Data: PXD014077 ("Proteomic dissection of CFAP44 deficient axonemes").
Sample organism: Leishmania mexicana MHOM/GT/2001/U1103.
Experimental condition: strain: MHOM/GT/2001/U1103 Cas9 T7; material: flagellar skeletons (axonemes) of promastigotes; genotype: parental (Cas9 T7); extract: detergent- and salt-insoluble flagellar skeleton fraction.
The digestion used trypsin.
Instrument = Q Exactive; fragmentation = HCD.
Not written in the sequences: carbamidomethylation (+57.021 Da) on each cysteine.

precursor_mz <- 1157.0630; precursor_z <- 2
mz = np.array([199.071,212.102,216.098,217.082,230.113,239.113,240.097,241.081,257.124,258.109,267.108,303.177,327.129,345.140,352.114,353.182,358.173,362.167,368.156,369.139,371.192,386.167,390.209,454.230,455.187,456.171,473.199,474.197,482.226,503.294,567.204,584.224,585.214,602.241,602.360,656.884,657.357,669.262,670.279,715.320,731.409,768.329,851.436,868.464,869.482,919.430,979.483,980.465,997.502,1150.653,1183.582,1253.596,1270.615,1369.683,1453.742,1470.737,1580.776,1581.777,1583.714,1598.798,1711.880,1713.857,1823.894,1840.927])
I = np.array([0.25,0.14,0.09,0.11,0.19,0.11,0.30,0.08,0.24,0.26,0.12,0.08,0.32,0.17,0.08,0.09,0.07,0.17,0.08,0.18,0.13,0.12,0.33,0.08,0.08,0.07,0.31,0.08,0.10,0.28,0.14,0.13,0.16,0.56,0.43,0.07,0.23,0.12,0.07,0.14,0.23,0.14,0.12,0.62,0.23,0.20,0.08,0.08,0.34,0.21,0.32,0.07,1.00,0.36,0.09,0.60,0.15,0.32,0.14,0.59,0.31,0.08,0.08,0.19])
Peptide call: DTQQEIQTVSWEHEVLSQR (prob. 0.99)
Mods: none
Molecular formula: C98H153N29O36
Mass error: +3.5 ppm
Protein's organism: Leishmania mexicana
Residues the ladder does not order: D1-T2, Q18-R19
Annotation:
1270.615 → y10+
868.464 → y7+
1470.737 → y12+
1598.798 → y13+
602.241 → b5+
602.360 → y5+
1369.683 → y11+
997.502 → y8+
390.209 → y3+
327.129 → b3-H2O+
1183.582 → y9+
1581.777 → y13-NH3+
473.199 → b4+
1711.880 → y14+
240.097 → int(QE-H2O)
503.294 → y4+
258.109 → int(QE)
199.071 → b2-H2O+
257.124 → int(QQ)
731.409 → y6+
1840.927 → y15+
230.113 → int(TQ)
345.140 → b3+
585.214 → b5-NH3+
1580.776 → y13-H2O+
715.320 → b6+
212.102 → int(TQ-H2O)
584.224 → b5-H2O+
371.192 → int(QEI)
267.108 → int(EH)
851.436 → y7-NH3+
386.167 → int(QQE)
239.113 → int(EH-CO)
217.082 → b2+
216.098 → int(SQ)
353.182 → int(QEI-H2O)
303.177 → y2+
979.483 → y8-H2O+
368.156 → int(QQE-H2O)
455.187 → b4-H2O+
1823.894 → y15-NH3+
1253.596 → y10-NH3+
456.171 → b4-NH3+
358.173 → int(TQQ)